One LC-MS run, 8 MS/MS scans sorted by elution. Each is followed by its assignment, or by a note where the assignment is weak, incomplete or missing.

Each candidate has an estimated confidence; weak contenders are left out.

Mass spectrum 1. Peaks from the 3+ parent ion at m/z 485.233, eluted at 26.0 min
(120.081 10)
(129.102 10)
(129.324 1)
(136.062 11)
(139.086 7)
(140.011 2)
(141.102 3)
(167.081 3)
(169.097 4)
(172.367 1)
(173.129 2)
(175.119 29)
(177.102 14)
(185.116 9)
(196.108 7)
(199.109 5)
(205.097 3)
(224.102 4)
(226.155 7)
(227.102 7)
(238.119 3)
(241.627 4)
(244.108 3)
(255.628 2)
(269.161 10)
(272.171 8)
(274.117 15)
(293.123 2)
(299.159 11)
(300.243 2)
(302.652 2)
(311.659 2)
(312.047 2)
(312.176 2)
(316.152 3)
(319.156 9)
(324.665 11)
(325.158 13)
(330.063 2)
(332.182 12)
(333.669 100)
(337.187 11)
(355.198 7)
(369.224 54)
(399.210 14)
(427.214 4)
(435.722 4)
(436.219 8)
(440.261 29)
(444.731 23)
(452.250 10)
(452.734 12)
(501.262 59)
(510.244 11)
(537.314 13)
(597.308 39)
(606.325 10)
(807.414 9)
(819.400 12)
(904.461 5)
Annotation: y1 = 175.119 | y2 = 272.171 | y3 = 369.224 | y3^2 = 185.116 | y4 = 440.261 | y5 = 537.314 | y5^2 = 269.161 | b2 = 226.155 | b3 = 355.198 | b4 = 452.250 | b6 = 606.325 | y7-H3PO4^2 = 332.182 | y9-H3PO4 = 807.414 | y10-H3PO4 = 904.461 | y10-H3PO4^2 = 452.734 | y11-H3PO4^2 = 501.262 | b3-H2O = 337.187 | b3-H2O^2 = 169.097 | b9-H3PO4 = 819.400 | internal PE-CO = 199.109 | internal PE = 227.102
Plausible peptides:
1. KPEPPGSGS(+79.97)PAPPR	85%
2. KPEPPGS(+79.97)GSPAPPR	10%
The fragments leave the site open.
Calculated monoisotopic mass: 1452.6762 Da; Backbone bonds with an ion: 9 of 13

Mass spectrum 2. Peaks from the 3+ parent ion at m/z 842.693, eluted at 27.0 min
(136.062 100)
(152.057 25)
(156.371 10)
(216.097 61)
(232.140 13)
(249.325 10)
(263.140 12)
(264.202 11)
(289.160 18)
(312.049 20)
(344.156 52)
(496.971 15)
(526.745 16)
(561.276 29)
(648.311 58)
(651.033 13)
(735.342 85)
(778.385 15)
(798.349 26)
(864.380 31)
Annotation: y2 = 232.140 | y3 = 289.160 | y6 = 561.276 | y7 = 648.311 | y8 = 735.342 | y9 = 864.380 | b2 = 216.097 | b3 = 344.156
Plausible peptides:
1. SQQPYNNQGQQQNM(+15.99)ESSGSQGGR	85%
2. anything else	15%
Calculated monoisotopic mass: 2525.0586 Da; Backbone bonds with an ion: 8 of 22

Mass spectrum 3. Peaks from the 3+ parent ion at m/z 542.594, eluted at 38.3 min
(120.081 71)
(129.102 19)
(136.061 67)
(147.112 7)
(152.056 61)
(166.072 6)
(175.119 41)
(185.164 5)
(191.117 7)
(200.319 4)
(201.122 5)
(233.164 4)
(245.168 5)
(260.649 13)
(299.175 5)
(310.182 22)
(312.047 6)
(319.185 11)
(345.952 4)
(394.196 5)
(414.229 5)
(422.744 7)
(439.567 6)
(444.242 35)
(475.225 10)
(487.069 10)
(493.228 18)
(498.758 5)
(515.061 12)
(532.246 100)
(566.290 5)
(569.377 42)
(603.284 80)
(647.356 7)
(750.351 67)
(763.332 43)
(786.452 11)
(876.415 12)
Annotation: y1 = 175.119 | y4 = 475.225 | y5 = 532.246 | y6 = 603.284 | y7 = 750.351 | b7 = 763.332 | b8 = 876.415 | b6-H3PO4 = 566.290 | immonium F = 120.081
Plausible peptides:
1. KPSSS(+79.97)PVIFAGGQDR	65%
2. KPSS(+79.97)SPVIFAGGQDR	20%
3. KPS(+79.97)SSPVIFAGGQDR	15%
The fragments leave the site open.

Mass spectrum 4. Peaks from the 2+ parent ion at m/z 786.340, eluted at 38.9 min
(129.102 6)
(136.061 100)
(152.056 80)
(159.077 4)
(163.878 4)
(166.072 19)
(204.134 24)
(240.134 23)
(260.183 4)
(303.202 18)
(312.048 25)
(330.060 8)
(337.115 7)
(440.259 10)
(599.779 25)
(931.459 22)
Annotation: y2 = 204.134 | y3 = 303.202 | y4 = 440.259 | y9 = 931.459 | b2 = 159.077 | y1-H2O = 129.102 | b3-H2O = 240.134
Plausible peptides:
1. ASVESS(+79.97)SGEAFHVGK	60%
2. ASVES(+79.97)SSGEAFHVGK	20%
3. AS(+79.97)VESSSGEAFHVGK	5%
4. anything else	15%
The fragments leave the site open.

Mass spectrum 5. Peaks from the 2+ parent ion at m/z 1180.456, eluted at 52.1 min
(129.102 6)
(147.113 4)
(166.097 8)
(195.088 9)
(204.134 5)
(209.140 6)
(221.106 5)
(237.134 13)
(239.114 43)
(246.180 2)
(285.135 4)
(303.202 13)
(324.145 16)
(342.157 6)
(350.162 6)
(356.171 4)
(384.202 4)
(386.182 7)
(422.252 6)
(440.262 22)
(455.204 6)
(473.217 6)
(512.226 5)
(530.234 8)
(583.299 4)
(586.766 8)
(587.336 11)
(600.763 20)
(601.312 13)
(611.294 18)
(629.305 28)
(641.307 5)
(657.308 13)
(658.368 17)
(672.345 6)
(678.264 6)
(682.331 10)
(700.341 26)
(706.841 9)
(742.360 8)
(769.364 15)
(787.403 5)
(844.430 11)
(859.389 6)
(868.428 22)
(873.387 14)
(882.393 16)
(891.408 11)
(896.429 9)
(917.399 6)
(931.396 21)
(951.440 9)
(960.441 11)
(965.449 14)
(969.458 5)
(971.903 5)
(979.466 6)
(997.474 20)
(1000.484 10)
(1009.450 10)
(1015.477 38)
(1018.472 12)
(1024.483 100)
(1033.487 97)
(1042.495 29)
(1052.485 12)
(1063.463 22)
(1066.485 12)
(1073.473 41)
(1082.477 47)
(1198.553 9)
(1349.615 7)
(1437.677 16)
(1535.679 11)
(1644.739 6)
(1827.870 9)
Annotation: y1 = 147.113 | y2 = 204.134 | y3 = 303.202 | y4 = 440.262 | y6 = 658.368 | y7 = 787.403 | y8 = 844.430 | b2 = 239.114 | b3 = 386.182 | b4 = 473.217 | b5 = 530.234 | b6 = 629.305 | b7 = 700.341 | y1-H2O = 129.102 | y4-H2O = 422.252 | y10-H3PO4 = 1000.484 | b2-H2O = 221.106 | b4-H2O = 455.204 | b5-H2O = 512.226 | b6-H2O = 611.294 | b7-H2O = 682.331 | b8-H3PO4 = 769.364 | b9-H3PO4 = 868.428 | b10-H3PO4 = 997.474 | a6 = 601.312 | a7 = 672.345 | internal AFH = 356.171 | internal FHV = 384.202
Plausible peptides:
1. HTFSGVAS(+79.97)VES(+79.97)S(+79.97)SGEAFHVGK	50%
2. HTFSGVAS(+79.97)VES(+79.97)SS(+79.97)GEAFHVGK	40%
3. HTFSGVASVES(+79.97)S(+79.97)S(+79.97)GEAFHVGK	5%
The fragments leave the site open.

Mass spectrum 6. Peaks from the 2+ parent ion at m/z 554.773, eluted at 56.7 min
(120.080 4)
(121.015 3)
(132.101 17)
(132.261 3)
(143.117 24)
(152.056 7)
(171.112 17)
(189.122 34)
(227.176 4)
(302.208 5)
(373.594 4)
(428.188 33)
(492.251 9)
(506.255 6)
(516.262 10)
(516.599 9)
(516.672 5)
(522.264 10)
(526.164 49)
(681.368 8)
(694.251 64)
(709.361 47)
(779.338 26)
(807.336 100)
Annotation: y1 = 132.101 | y2 = 189.122 | y3 = 302.208 | b4 = 526.164 | b6 = 694.251 | b7 = 807.336 | y2-H2O = 171.112 | b4-H3PO4 = 428.188 | b7-H3PO4 = 709.361 | a7 = 779.338 | internal LI = 227.176
Plausible peptides:
1. RSS(+79.97)DPALIGL	50%
2. RS(+79.97)SDPALIGL	50%
The fragments leave the site open.

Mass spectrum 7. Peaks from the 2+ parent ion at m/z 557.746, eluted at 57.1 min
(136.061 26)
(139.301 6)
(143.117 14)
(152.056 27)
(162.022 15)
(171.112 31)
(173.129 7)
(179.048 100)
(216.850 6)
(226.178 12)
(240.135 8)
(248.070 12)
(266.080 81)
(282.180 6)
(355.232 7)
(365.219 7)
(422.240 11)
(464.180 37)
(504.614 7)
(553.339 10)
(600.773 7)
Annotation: y1 = 179.048 | y2 = 266.080 | y4 = 464.180 | b2 = 171.112 | y2-H2O = 248.070 | b3-H3PO4 = 240.135 | b6-H3PO4 = 553.339 | a2 = 143.117
Plausible peptides:
1. VAS(+79.97)ISLPTSC(+57.02)	55%
2. VASIS(+79.97)LPTSC(+57.02)	40%
The fragments leave the site open.

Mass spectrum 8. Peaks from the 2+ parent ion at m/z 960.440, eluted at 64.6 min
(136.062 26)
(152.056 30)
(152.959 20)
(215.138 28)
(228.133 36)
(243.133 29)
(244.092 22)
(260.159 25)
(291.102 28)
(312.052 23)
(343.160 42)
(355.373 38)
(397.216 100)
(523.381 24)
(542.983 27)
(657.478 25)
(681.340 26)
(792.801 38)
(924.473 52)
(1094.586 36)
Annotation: y2 = 260.159 | y3 = 397.216 | y8 = 924.473 | y10 = 1094.586 | b2 = 228.133 | b3 = 343.160 | y2-NH3 = 243.133 | internal QD = 244.092
Plausible peptides:
1. VQDTS(+79.97)NTGLGEDIIHQL	70%
2. VQDT(+79.97)SNTGLGEDIIHQL	10%
3. VQDTSNT(+79.97)GLGEDIIHQL	5%
The fragments leave the site open.

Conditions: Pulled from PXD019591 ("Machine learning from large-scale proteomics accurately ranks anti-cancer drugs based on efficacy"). The sample analysed here came from Homo sapiens. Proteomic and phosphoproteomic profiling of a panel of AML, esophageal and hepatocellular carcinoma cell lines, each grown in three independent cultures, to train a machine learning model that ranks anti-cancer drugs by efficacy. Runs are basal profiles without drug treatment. Digestion protease: trypsin. Spectra from Q Exactive Plus.